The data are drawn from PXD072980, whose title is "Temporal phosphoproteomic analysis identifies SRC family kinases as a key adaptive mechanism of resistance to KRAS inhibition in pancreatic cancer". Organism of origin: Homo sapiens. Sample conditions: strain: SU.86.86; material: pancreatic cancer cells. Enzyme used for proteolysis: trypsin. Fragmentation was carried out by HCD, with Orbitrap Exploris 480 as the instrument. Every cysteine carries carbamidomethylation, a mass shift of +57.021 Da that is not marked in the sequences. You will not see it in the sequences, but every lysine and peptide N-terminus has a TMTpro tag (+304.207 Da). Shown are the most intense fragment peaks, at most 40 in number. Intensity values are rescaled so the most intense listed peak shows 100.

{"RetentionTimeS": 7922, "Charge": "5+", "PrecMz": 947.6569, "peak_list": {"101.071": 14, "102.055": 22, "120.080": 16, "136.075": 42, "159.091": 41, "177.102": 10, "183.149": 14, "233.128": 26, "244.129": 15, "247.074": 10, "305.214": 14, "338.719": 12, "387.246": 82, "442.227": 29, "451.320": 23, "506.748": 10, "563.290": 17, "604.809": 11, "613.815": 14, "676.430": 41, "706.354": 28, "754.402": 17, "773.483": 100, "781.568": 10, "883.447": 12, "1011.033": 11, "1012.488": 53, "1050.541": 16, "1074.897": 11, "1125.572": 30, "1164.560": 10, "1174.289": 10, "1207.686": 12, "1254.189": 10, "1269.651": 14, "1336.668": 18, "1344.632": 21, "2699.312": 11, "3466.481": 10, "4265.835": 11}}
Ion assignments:
101.071 → Imm-Q
102.055 → Imm-E
120.080 → Imm-F
136.075 → Imm-Y
305.214 → cleaved tag
338.719 → y3^2
387.246 → y4^2
451.320 → y1
676.430 → y3
754.402 → b4
773.483 → y4
883.447 → b5
1012.488 → b6
1125.572 → b7
1336.668 → b9-18
Possible sequences:
1. AYSQEEITQGFEETGDTLYAPY[Phospho]STHFQLQNQPPQK (prob. 0.30)
2. AYSQEEITQGFEETGDTLY[Phospho]APYSTHFQLQNQPPQK (prob. 0.25)
3. none of these (prob. 0.45)
Neutral mass: 4733.248 Da